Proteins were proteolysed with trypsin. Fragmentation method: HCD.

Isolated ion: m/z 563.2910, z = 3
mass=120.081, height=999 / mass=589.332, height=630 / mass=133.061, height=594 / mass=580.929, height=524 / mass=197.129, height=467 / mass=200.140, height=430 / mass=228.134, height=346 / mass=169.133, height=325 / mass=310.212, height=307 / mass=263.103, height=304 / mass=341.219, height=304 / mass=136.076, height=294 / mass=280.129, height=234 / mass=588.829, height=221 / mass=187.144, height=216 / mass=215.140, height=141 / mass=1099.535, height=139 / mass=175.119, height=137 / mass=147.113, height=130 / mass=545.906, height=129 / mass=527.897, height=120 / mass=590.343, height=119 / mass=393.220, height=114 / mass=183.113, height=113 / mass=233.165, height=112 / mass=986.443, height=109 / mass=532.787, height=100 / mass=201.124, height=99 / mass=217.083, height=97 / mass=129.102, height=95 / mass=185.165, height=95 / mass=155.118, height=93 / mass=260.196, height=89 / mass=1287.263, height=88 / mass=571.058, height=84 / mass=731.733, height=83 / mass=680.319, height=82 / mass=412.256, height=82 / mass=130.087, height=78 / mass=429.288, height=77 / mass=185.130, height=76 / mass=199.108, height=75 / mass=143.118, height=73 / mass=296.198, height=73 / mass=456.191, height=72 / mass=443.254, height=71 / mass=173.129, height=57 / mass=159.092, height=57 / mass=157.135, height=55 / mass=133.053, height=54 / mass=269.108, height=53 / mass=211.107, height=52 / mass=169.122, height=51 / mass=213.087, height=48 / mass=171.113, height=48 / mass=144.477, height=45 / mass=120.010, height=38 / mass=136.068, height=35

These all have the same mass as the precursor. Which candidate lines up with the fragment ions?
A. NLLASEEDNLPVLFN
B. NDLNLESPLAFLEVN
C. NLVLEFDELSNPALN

Choice A, NLLASEEDNLPVLFN. b and y ion matches: 9 for A, 1 for B and 2 for C.

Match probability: 0.99
Assigned peaks:
Imm-F 120.081
y5 589.332
y1 133.061
int. PV 197.129
a2 200.140
b2 228.134
int. PV-CO 169.133
int. LPV 310.212
y2-NH3 263.103
b3 341.219
y2 280.129
b10 1099.535
y3 393.220
b9 986.443
int. SE 217.083
b4 412.256
int. LA 185.130
int. LA-CO 157.135
b2-NH3 211.107